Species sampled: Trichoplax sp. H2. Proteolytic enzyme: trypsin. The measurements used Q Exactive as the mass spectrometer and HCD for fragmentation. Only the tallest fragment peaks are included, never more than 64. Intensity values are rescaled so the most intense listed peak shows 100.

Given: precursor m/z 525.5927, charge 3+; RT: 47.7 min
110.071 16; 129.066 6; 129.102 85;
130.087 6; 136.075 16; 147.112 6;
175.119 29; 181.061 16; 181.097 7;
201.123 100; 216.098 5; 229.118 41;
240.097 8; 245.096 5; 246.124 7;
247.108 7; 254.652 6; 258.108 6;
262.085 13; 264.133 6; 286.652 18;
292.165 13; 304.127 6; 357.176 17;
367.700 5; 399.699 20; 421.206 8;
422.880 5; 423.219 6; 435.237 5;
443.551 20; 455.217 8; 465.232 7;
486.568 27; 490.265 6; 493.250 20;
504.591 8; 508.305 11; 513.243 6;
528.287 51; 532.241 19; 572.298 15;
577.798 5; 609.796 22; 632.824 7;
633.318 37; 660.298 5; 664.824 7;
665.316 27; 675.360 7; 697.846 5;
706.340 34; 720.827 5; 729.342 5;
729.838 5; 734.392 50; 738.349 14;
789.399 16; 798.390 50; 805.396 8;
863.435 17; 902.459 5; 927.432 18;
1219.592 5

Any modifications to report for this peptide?
Yes, as follows: oxidation on M10.

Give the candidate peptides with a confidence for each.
{"VEQYKEPEHM[Oxidation]LR": 0.99}

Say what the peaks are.
201.123 -> a2, 734.392 -> y6-CH4SO, 798.390 -> y6, 229.118 -> b2, 175.119 -> y1, 665.316 -> y10-NH3(2+), 609.796 -> y9(2+), 399.699 -> y6(2+), 927.432 -> y7, 286.652 -> y4(2+), 357.176 -> b3, 863.435 -> y7-CH4SO, 136.075 -> imm. Y, 110.071 -> imm. H, 572.298 -> y4, 738.349 -> y11(2+), 292.165 -> int(YK), 455.217 -> y7-H2O(2+), 240.097 -> int(EQ-H2O), 421.206 -> int(YKE), 664.824 -> y10-H2O(2+), 258.108 -> int(EQ), 254.652 -> y4-CH4SO(2+), 367.700 -> y6-CH4SO(2+), 435.237 -> y3, 729.838 -> y11-NH3(2+), 577.798 -> y9-CH4SO(2+), 729.342 -> y11-H2O(2+)